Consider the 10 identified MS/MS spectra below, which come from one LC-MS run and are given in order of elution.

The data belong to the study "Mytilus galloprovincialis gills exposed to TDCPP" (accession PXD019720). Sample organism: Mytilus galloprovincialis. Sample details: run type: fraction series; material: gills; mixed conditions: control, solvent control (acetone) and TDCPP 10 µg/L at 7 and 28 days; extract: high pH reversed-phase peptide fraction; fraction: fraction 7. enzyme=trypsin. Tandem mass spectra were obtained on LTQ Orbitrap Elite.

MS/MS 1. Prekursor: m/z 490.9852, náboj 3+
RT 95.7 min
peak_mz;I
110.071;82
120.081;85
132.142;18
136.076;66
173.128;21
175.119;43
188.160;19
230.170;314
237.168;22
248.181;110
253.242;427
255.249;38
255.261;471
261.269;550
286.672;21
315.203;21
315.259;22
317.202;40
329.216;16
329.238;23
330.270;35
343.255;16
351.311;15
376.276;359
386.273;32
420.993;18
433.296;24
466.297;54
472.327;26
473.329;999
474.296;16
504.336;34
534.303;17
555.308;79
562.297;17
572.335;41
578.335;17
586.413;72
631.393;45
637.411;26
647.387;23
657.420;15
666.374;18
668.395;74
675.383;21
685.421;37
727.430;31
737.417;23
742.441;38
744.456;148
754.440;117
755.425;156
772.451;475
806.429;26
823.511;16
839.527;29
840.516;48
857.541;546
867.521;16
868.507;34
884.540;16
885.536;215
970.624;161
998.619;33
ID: (tmt)-RGELSIIPK(tmt)
Estimated probability: 99%
Alternatives: n/a
Modified residues: a TMT 6/10/11-plex tag on the N-terminus and a TMT 6/10/11-plex tag on K9
Calculated mass: 1469.9335 Da
Mass error: +0.2 ppm
Backbone bonds with an ion: 7 of 8
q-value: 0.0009
From protein: Lysine--tRNA ligase (MGAL_10B042507, A0A8B6BYC8)
Residues whose order the peaks leave open: G2-E3
Fragment matches: 230.170 intact tag, 237.168 y2++, 286.672 b3++, 376.276 y1, 386.273 b1, 473.329 y2, 555.308 b3-NH3, 572.335 b3, 586.413 y3, 657.420 a4, 668.395 b4-NH3, 685.421 b4, 744.456 a5, 754.440 b5-H2O, 755.425 b5-NH3, 772.451 b5, 857.541 a6, 867.521 b6-H2O, 868.507 b6-NH3, 885.536 b6, 970.624 a7, 998.619 b7

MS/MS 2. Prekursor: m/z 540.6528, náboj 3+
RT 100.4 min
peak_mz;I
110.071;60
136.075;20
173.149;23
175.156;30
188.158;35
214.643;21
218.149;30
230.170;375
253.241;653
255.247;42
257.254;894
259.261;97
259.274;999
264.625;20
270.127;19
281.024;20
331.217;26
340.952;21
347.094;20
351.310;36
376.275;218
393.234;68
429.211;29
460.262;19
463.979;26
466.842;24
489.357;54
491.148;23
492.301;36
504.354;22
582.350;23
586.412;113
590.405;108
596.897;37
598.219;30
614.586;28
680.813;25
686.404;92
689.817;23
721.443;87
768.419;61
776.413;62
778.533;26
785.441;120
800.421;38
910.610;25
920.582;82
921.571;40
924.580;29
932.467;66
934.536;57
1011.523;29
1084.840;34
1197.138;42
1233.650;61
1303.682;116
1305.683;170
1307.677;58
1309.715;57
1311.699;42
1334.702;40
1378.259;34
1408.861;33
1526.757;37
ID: (tmt)-TK(tmt)MDYFK(tmt)
Estimated probability: 85%
Alternatives: none of these (prob. 15%)
Modified residues: a TMT 6/10/11-plex tag on the N-terminus, a TMT 6/10/11-plex tag on K2 and a TMT 6/10/11-plex tag on K7
Calculated mass: 1618.9361 Da
Mass error: +0.3 ppm
Backbone bonds with an ion: 4 of 6
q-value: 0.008
From protein: Lupus La protein (MGAL_10B084019, A0A8B6G660)
Residues whose order the peaks leave open: M3-D4, Y5-F6
Fragment matches: 136.075 imm. Y, 230.170 intact tag, 331.217 b1, 376.275 y1, 686.404 y3, 932.467 y5, 934.536 b4

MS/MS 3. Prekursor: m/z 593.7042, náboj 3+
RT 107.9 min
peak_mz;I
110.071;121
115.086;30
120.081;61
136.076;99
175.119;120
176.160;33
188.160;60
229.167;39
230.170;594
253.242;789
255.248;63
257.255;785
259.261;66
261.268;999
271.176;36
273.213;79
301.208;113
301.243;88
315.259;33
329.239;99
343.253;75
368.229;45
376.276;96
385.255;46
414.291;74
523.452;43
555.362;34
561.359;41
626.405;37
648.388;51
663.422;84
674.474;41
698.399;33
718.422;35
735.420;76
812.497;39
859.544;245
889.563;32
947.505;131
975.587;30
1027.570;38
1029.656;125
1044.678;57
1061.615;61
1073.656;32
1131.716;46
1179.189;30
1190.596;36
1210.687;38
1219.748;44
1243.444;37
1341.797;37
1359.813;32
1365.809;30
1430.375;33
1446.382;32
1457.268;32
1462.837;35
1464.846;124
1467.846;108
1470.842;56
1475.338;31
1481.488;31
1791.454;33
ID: (tmt)-ALFSSPDVK(tmt)K(tmt)
Estimated probability: 90%
Alternatives: n/a
Modified residues: a TMT 6/10/11-plex tag on the N-terminus, a TMT 6/10/11-plex tag on K9 and a TMT 6/10/11-plex tag on K10
Calculated mass: 1778.0911 Da
Mass error: -0.2 ppm
Backbone bonds with an ion: 7 of 9
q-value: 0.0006
From protein: DRBM domain-containing protein (MGAL_10B036641, A0A8B6D977)
Residues whose order the peaks leave open: P6-D7, V8-K9
Fragment matches: 120.081 imm. F, 230.170 intact tag, 273.213 a1, 301.208 b1, 376.276 y1, 414.291 b2, 561.359 b3, 648.388 b4, 735.420 b5, 947.505 b7, 1044.678 y5, 1131.716 y6, 1365.809 y8

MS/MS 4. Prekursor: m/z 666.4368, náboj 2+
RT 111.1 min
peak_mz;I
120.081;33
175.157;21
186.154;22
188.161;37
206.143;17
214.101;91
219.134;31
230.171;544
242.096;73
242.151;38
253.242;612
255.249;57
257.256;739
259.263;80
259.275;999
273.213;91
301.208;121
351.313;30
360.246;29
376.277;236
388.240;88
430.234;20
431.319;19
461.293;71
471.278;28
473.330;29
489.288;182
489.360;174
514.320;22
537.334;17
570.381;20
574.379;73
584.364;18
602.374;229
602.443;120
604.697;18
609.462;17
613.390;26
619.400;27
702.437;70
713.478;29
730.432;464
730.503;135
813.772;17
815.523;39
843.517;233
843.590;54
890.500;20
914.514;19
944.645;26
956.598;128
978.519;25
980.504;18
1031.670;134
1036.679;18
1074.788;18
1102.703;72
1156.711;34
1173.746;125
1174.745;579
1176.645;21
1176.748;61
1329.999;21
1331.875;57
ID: (tmt)-ASTIQIIK(tmt)
Estimated probability: 99%
Alternatives: n/a
Modified residues: a TMT 6/10/11-plex tag on the N-terminus and a TMT 6/10/11-plex tag on K8
Calculated mass: 1330.8590 Da
Mass error: +0.0 ppm
Backbone bonds with an ion: 7 of 7
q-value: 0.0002
From protein: 60S ribosomal protein L18a (MGAL_10B061238, A0A8B6F3Z0)
Residues whose order the peaks leave open: none
Fragment matches: 230.171 intact tag, 273.213 a1, 301.208 b1, 360.246 a2, 376.277 y1, 388.240 b2, 430.234 STIQ internal, 461.293 a3, 471.278 b3-H2O, 489.288 b3, 489.360 y2, 574.379 a4, 584.364 b4-H2O, 602.374 b4, 602.443 y3, 702.437 a5, 713.478 y4-NH3, 730.432 b5, 730.503 y4, 815.523 a6, 843.517 b6, 843.590 y5, 944.645 y6, 956.598 b7, 1031.670 y7, 1331.875 precursor

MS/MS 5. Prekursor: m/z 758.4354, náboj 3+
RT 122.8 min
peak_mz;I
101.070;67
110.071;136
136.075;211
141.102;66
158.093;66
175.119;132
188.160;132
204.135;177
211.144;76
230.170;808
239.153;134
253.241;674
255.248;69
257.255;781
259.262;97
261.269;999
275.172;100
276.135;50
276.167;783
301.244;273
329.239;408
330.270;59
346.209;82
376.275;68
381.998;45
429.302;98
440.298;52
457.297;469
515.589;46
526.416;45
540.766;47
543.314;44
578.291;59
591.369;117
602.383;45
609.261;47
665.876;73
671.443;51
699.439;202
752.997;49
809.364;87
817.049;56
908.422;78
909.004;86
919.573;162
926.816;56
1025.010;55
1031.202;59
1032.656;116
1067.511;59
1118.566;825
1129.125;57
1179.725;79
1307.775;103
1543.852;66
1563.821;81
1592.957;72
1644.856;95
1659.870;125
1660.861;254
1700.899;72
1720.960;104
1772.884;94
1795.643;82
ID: (tmt)-VQPPFK(tmt)PLVTSETDTR
Estimated probability: 90%
Alternatives: n/a
Modified residues: a TMT 6/10/11-plex tag on the N-terminus and a TMT 6/10/11-plex tag on K6
Calculated mass: 2272.2833 Da
Mass error: +0.5 ppm
Backbone bonds with an ion: 6 of 15
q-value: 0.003
From protein: ATP-binding cassette, subfamily A (ABC1), member 1 (MGAL_10B083528, A0A8B6F162)
Residues whose order the peaks leave open: P3-K6, P7-V9, T10-D14
Fragment matches: 101.070 imm. Q, 158.093 y1-NH3, 175.119 y1, 230.170 intact tag, 276.167 y2, 301.244 a1, 329.239 b1, 429.302 a2, 457.297 b2, 602.383 PFK(tmt) internal, 699.439 PPFK(tmt) internal, 809.364 y7, 909.004 y14++, 1118.566 y10

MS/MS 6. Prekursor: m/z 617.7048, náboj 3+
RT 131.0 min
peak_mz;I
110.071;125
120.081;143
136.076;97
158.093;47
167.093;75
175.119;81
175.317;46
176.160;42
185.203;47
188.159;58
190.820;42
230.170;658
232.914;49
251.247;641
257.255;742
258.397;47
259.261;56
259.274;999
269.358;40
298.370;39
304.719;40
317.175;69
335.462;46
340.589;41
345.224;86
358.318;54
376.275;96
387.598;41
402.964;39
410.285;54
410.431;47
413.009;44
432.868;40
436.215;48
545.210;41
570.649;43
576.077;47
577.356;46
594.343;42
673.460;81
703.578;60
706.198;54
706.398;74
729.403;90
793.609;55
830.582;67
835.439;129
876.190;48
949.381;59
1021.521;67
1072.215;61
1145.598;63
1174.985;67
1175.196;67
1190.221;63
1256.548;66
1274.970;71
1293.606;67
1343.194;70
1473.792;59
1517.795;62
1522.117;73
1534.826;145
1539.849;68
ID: (tmt)-ISFEEWPK(tmt)K(tmt)
Estimated probability: 90%
Alternatives: n/a
Modified residues: a TMT 6/10/11-plex tag on the N-terminus, a TMT 6/10/11-plex tag on K8 and a TMT 6/10/11-plex tag on K9
Calculated mass: 1850.0911 Da
Mass error: +0.8 ppm
Backbone bonds with an ion: 5 of 8
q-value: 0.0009
From protein: Prostaglandin-H2 D-isomerase / glutathione transferase (MGAL_10B007051, A0A8B6CQI6)
Residues whose order the peaks leave open: I1-F3, P7-K8
Fragment matches: 120.081 imm. F, 230.170 intact tag, 376.275 y1, 577.356 b3, 706.398 b4, 729.403 b8-H2O++, 830.582 y3, 835.439 b5, 1021.521 b6

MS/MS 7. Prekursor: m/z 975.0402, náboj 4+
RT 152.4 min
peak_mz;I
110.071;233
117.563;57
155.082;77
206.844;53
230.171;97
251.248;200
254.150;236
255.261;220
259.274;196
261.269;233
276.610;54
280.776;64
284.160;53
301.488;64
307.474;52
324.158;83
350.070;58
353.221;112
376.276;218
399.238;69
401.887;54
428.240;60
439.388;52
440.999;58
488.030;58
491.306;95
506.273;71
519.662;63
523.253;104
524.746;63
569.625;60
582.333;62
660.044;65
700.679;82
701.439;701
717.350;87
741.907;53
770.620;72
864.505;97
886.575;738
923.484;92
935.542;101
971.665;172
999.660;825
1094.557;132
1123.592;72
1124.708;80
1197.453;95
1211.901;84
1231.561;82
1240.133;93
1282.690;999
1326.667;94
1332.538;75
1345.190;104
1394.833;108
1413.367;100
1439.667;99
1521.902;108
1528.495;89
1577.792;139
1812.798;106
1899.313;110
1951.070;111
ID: (tmt)-GK(tmt)IEIPPEAQPGVVPSVYTGHPSYAYPLDK(tmt)
Estimated probability: 90%
Alternatives: n/a
Modified residues: a TMT 6/10/11-plex tag on the N-terminus, a TMT 6/10/11-plex tag on K2 and a TMT 6/10/11-plex tag on K30
Calculated mass: 3896.1333 Da
Mass error: -0.4 ppm
Backbone bonds with an ion: 9 of 29
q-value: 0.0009
From protein: DUF4476 domain-containing protein (MGAL_10B066560, A0A8B6H7A5)
Residues whose order the peaks leave open: G1-E4, P6-Q10, P11-H21, P22-Y24, P27-L28
Fragment matches: 110.071 imm. H, 155.082 PG internal, 230.171 intact tag, 254.150 PGV internal, 284.160 VPS internal, 324.158 PPE internal, 353.221 PGVV internal, 376.276 y1, 491.306 y2, 523.253 PPEAQ internal, 701.439 y4, 864.505 y5, 886.575 b4, 935.542 y6, 971.665 a5, 999.660 b5, 1282.690 y9, 1521.902 b10

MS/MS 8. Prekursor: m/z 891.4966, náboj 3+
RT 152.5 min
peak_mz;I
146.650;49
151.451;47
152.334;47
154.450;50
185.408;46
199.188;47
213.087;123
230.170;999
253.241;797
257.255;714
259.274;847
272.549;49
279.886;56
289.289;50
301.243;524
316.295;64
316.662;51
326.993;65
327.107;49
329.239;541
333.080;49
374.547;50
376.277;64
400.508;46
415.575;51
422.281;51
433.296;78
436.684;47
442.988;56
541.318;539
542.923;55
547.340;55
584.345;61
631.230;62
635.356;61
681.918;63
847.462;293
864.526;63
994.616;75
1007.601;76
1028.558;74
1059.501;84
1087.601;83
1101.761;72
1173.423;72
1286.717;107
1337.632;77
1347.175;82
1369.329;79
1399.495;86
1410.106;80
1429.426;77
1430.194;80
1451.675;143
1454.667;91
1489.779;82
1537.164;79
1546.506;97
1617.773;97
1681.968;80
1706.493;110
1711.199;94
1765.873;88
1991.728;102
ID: (tmt)-VPDIPIK(tmt)NFNNDWNNGK(tmt)
Estimated probability: 99%
Alternatives: n/a
Modified residues: a TMT 6/10/11-plex tag on the N-terminus, a TMT 6/10/11-plex tag on K7 and a TMT 6/10/11-plex tag on K17
Calculated mass: 2671.4691 Da
Mass error: -0.4 ppm
Backbone bonds with an ion: 8 of 16
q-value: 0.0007
Residues whose order the peaks leave open: P2-D3, I4-K7, F9-D12, W13-N14
Fragment matches: 230.170 intact tag, 301.243 a1, 329.239 b1, 376.277 y1, 433.296 y2, 541.318 b3, 547.340 y3, 847.462 y5, 1059.501 y7-NH3, 1337.632 y9, 1451.675 y10

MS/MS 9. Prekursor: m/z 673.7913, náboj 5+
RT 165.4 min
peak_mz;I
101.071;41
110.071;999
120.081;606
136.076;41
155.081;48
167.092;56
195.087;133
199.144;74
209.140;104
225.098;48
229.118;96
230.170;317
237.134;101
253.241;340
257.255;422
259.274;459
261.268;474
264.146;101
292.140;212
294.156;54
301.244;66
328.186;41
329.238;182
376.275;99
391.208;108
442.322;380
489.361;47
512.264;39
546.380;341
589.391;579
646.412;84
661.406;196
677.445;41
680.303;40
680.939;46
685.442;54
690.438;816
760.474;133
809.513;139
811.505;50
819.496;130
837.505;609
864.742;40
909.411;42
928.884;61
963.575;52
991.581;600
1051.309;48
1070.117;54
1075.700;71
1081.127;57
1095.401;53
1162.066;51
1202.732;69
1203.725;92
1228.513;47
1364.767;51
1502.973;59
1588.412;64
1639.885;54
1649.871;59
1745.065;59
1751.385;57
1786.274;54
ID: (tmt)-VIFTFPGHVVELGQDHELK(tmt)VDGLK(tmt)
Estimated probability: 90%
Alternatives: n/a
Modified residues: a TMT 6/10/11-plex tag on the N-terminus, a TMT 6/10/11-plex tag on K19 and a TMT 6/10/11-plex tag on K24
Calculated mass: 3363.9163 Da
Mass error: +1.1 ppm
Backbone bonds with an ion: 11 of 23
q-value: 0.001
From protein: Fibrillin 1 (MGAL_10B036187, A0A8B6GUZ8)
Residues whose order the peaks leave open: P6-G7, H8-K19
Fragment matches: 101.071 imm. Q, 110.071 imm. H, 120.081 imm. F, 155.081 PG internal, 167.092 GH-CO internal, 195.087 GH internal, 199.144 VV internal, 209.140 HV-CO internal, 229.118 VE internal, 230.170 intact tag, 237.134 HV internal, 292.140 PGH internal, 294.156 GHV internal, 301.244 a1, 328.186 VVE internal, 329.238 b1, 376.275 y1, 391.208 PGHV internal, 442.322 b2, 489.361 y2, 546.380 y3, 589.391 b3, 661.406 y4, 685.442 LK(tmt)VD internal, 690.438 b4, 760.474 y5, 809.513 a5, 819.496 b5-H2O, 837.505 b5, 991.581 b7

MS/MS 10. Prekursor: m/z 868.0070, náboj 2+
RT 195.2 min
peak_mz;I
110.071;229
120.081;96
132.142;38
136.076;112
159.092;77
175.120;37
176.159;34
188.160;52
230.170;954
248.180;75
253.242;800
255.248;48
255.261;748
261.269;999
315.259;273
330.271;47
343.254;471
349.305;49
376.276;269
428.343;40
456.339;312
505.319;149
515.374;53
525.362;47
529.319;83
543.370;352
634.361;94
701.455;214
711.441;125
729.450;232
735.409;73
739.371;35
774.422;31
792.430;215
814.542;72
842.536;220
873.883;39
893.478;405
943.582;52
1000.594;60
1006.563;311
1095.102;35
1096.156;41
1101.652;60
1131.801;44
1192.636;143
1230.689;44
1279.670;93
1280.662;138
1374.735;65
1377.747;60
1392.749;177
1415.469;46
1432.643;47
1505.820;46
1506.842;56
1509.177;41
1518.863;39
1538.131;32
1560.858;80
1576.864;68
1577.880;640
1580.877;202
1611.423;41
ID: (tmt)-LLSWLTGTEEK(tmt)
Estimated probability: 99%
Alternatives: n/a
Modified residues: a TMT 6/10/11-plex tag on the N-terminus and a TMT 6/10/11-plex tag on K11
Calculated mass: 1733.9969 Da
Mass error: +1.4 ppm
Backbone bonds with an ion: 10 of 10
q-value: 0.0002
From protein: Dystonin (MGAL_10B005240, A0A8B6H9N8)
Residues whose order the peaks leave open: none
Fragment matches: 159.092 imm. W, 230.170 intact tag, 315.259 a1, 343.254 b1, 376.276 y1, 428.343 a2, 456.339 b2, 505.319 y2, 515.374 a3, 525.362 b3-H2O, 543.370 b3, 634.361 y3, 701.455 a4, 711.441 b4-H2O, 729.450 b4, 735.409 y4, 774.422 y5-H2O, 792.430 y5, 814.542 a5, 842.536 b5, 893.478 y6, 943.582 b6, 1006.563 y7, 1101.652 b8, 1192.636 y8, 1230.689 b9, 1279.670 y9, 1374.735 y10-H2O, 1392.749 y10